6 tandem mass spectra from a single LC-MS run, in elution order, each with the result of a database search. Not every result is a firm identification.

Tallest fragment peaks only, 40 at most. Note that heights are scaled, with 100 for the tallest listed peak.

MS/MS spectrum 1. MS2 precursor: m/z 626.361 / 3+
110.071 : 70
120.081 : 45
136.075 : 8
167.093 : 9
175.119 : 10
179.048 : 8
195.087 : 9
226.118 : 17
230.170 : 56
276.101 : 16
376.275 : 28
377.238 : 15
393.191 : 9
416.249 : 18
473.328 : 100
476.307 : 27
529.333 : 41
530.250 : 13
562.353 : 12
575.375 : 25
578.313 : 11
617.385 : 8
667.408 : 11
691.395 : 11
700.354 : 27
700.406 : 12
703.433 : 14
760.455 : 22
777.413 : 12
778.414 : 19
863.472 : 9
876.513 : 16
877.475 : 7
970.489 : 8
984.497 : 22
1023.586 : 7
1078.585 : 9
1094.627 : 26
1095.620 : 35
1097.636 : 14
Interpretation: [+229.1629]-WLPQN[+0.9840]DLLGHPK[+229.1629], probability 0.65; else [+229.1629]-WIPQN[+0.9840]DLLGHPK[+229.1629], probability 0.25; else [+229.1629]-WLPQ[+0.9840]NDLLGHPK[+229.1629], probability 0.10
Peak annotations (first sequence):
473.328: y(2)
110.071: imm H
230.170: tag ion
529.333: b(2)
376.275: y(1)
984.497: b(6)
416.249: b(1)
667.408: y(4)

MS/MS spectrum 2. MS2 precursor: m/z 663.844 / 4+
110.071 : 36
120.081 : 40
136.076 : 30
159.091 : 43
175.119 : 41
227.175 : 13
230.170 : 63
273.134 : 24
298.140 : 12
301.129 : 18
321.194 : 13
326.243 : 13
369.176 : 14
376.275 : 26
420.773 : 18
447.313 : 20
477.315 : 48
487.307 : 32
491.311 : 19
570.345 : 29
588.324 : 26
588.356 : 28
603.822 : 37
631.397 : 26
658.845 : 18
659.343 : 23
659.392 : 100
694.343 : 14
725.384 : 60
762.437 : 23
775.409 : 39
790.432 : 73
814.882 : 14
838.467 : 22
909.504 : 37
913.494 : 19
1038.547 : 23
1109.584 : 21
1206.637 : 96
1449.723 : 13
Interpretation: K[+229.1629]ETAMINWDQPAEAIHNWIR, probability 0.95
Modified residues: a TMT 6/10/11-plex tag on K1
Theoretical neutral mass: 2651.3481 Da
Backbone bonds with an ion: 13 of 19
From protein: Cytosolic 10-formyltetrahydrofolate dehydrogenase (Aldh1l1, Q8R0Y6)
Residues: 206-225
Peak annotations:
659.392: b(4)
1206.637: y(10)
790.432: b(5)
230.170: tag ion
725.384: y(5)
159.091: imm W
175.119: y(1)
909.504: y(7)
603.822: y(10)^2
110.071: imm H
487.307: b(2)
570.345: b(3)-H2O
588.356: b(3)
631.397: a(4)
588.324: y(4)
273.134: internal NW-CO
1038.547: y(8)
659.343: parent-H2O^4
762.437: a(5)
838.467: y(6)
1109.584: y(9)
301.129: internal NW
658.845: y(11)-H2O^2
369.176: internal PAEA
321.194: b(4)-H2O^2
1449.723: y(12)
298.140: internal PAE

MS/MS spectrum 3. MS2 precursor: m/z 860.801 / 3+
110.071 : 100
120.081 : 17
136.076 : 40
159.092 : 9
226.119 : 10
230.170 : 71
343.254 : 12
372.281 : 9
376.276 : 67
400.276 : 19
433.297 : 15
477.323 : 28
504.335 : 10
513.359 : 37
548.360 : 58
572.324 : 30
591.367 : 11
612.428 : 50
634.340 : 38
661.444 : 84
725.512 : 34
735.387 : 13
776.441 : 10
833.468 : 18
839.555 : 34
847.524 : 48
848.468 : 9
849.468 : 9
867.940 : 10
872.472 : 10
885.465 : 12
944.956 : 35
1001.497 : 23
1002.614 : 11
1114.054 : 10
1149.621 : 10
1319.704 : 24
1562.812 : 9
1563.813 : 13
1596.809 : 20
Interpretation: [+229.1629]-GQSC[+57.0215]HLDLPQIAVVGGQSAGK[+229.1629], probability 0.65
Peak annotations:
110.071: imm H
230.170: tag ion
376.276: y(1)
833.468: y(7)
433.297: y(2)
591.367: y(4)
504.335: y(3)
776.441: y(6)

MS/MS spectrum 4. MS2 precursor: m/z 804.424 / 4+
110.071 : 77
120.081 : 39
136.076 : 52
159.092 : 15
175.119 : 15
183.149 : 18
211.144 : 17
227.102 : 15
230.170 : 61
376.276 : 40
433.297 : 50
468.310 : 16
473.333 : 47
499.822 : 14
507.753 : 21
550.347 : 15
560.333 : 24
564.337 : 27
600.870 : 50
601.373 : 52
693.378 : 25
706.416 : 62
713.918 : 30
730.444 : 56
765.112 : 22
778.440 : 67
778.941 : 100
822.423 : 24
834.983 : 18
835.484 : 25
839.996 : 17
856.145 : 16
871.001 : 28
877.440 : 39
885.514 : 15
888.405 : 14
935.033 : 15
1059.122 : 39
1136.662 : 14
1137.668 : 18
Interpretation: [+229.1629]-SSWWTHVEM[+15.9949]GPPDPILGVTEAFK[+229.1629]R, probability 0.55
Peak annotations:
110.071: imm H
230.170: tag ion
730.444: y(11)^2
120.081: imm F
877.440: b(5)
507.753: b(6)^2
1137.668: y(8) iso1
175.119: y(1)
159.092: imm W
1136.662: y(8)

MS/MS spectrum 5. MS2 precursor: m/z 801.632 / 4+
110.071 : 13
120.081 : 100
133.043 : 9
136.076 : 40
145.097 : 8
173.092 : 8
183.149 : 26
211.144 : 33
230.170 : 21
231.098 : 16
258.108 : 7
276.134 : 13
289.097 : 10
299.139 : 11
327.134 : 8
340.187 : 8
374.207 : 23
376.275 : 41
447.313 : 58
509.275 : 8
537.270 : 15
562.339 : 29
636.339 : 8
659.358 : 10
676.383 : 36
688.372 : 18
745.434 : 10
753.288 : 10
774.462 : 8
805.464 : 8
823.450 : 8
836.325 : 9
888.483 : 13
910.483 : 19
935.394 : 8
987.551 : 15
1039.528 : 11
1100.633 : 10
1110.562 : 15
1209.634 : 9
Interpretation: TAC[+57.0215]QEYTVTEFQPLYYVAESFNDAK[+229.1629], probability 0.90
Modified residues: carbamidomethylation on C3 and a TMT 6/10/11-plex tag on K25
Theoretical neutral mass: 3202.5008 Da
Backbone bonds with an ion: 11 of 24
From protein: Phenylalanine-4-hydroxylase (Pah, P16331)
Residues: 372-396
Peak annotations:
120.081: imm F
447.313: y(2)
376.275: y(1)
136.076: imm Y
676.383: y(4)
211.144: internal PL
562.339: y(3)
183.149: internal PL-CO
374.207: internal PLY
230.170: tag ion
910.483: y(6)
231.098: internal TE
1110.562: y(8)
537.270: internal PLYY
276.134: internal FQ
299.139: internal YY-CO
1039.528: y(7)
289.097: internal C[+57.0215]Q
753.288: b(6)
659.358: y(4)-NH3
133.043: imm C(cam)
1209.634: y(9)
836.325: b(7)-H2O
935.394: b(8)-H2O
145.097: a(2)
823.450: y(5)
636.339: internal PLYYV
327.134: internal YY
173.092: b(2)
258.108: internal QE

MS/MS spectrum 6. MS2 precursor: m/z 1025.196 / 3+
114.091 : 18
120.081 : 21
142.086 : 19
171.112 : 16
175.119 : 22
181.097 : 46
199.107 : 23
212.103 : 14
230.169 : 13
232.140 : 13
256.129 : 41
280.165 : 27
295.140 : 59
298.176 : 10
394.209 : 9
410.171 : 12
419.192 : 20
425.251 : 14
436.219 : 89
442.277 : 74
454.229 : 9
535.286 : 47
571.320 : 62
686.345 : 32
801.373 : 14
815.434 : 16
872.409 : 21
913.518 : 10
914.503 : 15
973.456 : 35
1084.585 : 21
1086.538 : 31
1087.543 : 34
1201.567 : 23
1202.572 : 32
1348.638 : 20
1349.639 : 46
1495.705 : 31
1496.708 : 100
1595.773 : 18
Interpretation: [+229.1629]-DILQ[+0.9840]DVLDADLSNEAFPFSTHQLVR, probability 0.30; else [+229.1629]-DILQDVLDADLSN[+0.9840]EAFPFSTHQLVR, probability 0.15; else [+229.1629]-DILQDVLDADLSNEAFPFSTHQLVR via the M+1 peak, probability 0.05
Peak annotations (first sequence):
175.119: y(1)
1084.585: y(9)
120.081: imm F
815.434: b(5)
914.503: b(6)
230.169: tag ion

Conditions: The sample material stems from Mus musculus. Recorded for this sample: strain: C57BL/6N; sex: male and female mixed in TMT set. The proteins had been digested by trypsin. Data were collected with HCD fragmentation on Orbitrap Exploris 240.